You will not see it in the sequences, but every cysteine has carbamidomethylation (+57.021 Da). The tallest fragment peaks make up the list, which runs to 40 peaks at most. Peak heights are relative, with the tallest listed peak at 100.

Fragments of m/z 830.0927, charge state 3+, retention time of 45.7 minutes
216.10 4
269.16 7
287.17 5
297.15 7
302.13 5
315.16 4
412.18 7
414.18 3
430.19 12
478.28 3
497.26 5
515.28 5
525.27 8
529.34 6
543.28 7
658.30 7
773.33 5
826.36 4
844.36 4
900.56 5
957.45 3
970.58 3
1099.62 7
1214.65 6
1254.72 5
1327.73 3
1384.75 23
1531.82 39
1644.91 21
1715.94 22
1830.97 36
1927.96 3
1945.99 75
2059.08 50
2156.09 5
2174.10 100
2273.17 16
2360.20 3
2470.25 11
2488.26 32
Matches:
- AGSVDLDDAIFGIDEIRGDILQR, 0.99
Mods: none | Calculated monoisotopic mass: 2487.2605 Da | Intensity explained: 93% | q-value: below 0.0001 | Source protein: Large ribosomal subunit protein uL4 (rplD, B8H4D5) | Stretches of unproven order: A1-G2, I16-D19, I20-R23
Peak identities: 216.10: b3, 287.17: a4, 297.15: b4-H2O, 302.13: int(SVD), 315.16: b4, 412.18: b5-H2O, 430.19: b5, 515.28: a6, 525.27: b6-H2O, 529.34: y4, 543.28: b6, 658.30: b7, 773.33: b8, 826.36: b9-H2O, 844.36: b9, 957.45: b10, 970.58: y8, 1099.62: y9, 1214.65: y10, 1327.73: y11, 1384.75: y12, 1531.82: y13, 1644.91: y14, 1715.94: y15, 1830.97: y16, 1927.96: y17-H2O, 1945.99: y17, 2059.08: y18, 2156.09: y19-H2O, 2174.10: y19, 2273.17: y20, 2360.20: y21, 2488.26: precursor

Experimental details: Species of origin: Caulobacter vibrioides NA1000. Experimental condition: strain: NA1000; material: whole cells. Digestion: trypsin. Run on timsTOF Pro.